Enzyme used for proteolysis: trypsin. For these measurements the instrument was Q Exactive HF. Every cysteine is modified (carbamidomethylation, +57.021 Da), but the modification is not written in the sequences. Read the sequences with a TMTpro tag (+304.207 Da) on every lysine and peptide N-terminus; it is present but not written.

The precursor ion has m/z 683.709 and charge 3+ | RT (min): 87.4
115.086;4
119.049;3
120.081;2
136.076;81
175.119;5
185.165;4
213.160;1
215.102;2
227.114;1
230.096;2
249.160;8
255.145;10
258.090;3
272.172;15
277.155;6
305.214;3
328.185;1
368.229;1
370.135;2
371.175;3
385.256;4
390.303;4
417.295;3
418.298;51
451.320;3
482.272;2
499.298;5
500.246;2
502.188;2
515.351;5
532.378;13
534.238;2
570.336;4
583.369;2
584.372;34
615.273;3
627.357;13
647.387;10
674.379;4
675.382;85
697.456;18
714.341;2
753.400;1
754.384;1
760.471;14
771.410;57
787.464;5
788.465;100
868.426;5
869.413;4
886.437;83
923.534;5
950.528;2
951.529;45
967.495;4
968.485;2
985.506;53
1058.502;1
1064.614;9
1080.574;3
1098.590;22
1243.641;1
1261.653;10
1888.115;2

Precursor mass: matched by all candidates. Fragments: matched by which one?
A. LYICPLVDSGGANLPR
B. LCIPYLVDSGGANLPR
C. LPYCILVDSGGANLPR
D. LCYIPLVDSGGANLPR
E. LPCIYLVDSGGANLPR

Option E, LPCIYLVDSGGANLPR. Matched b and y ions stand at 13 for A, 15 for B, 14 for C, 13 for D and 17 for E.

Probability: 0.99
Annotation: 175.119: y1; 272.172: y2; 385.256: y3; 499.298: y4; 570.336: y5; 627.357: y6; 771.410: y8; 886.437: y9; 985.506: y10; 1098.590: y11; 1261.653: y12; 418.298: b1; 515.351: b2; 675.382: b3; 788.465: b4; 951.529: b5; 1064.614: b6; 255.145: y2-NH3; 368.229: y3-NH3; 482.272: y4-NH3; 277.155: y5-NH3^2+; 753.400: y8-H2O; 754.384: y8-NH3; 868.426: y9-H2O; 869.413: y9-NH3; 967.495: y10-H2O; 968.485: y10-NH3; 1080.574: y11-H2O; 1243.641: y12-H2O; 390.303: a1; 647.387: a3; 760.471: a4; 923.534: a5; 185.165: internal LV-CO; 213.160: internal LV; 215.102: internal VD; 230.096: internal PC-CO; 258.090: internal PC; 328.185: internal LVD; 371.175: internal PCI; 534.238: internal PCIY; 136.076: imm(Y); 305.214: tag ion